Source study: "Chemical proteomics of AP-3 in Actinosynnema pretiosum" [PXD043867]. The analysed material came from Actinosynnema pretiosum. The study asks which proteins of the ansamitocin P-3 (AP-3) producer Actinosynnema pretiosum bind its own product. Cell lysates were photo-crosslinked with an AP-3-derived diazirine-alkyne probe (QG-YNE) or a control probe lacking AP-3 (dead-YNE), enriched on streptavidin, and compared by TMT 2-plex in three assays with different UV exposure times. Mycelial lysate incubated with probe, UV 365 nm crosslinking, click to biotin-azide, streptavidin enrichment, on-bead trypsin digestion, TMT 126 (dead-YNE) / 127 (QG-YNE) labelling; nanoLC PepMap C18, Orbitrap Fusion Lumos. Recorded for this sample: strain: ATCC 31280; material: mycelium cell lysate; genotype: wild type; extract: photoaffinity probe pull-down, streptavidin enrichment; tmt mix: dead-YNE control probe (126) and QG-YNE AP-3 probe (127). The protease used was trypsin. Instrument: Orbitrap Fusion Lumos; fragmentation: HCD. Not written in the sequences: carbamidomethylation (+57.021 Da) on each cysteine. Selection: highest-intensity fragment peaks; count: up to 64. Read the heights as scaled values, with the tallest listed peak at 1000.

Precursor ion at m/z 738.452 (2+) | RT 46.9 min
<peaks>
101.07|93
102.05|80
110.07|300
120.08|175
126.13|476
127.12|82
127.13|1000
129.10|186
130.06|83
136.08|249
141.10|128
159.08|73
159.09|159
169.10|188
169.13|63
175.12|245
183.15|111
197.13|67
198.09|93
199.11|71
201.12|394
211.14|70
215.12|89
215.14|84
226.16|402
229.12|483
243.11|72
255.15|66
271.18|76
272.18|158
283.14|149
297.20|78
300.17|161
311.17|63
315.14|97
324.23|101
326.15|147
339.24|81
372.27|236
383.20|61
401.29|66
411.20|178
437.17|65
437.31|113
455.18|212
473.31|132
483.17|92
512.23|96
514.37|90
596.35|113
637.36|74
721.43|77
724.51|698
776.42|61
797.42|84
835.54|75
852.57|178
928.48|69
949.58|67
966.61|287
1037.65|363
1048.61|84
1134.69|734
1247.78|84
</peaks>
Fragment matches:
- 175.12: y1
- 401.29: y3
- 514.37: y4
- 724.51: y6
- 852.57: y7
- 966.61: y8
- 1037.65: y9
- 1134.69: y10
- 1247.78: y11
- 229.12: b2
- 271.18: y2-NH3
- 835.54: y7-NH3
- 949.58: y8-NH3
- 201.12: a2
- 283.14: internal-PAN
- 324.23: internal-PIL
- 411.20: internal-PANQ
- 437.31: internal-PILL
- 101.07: Q immonium
- 102.05: E immonium
Best candidate: VELPANQPILLLR 0.99
Modified residues: none
Calculated mass: 1474.8871 Da
Matched intensity: 41%
Cleavages seen: 9 of 12
Source protein: Bifunctional nuclease family protein (KCV87_28695, A0AA45L4U9)
Position in protein: 11-23
Neutral mass: 1474.889 Da
Order not fixed by the main ion series: V1-E2, P8-I9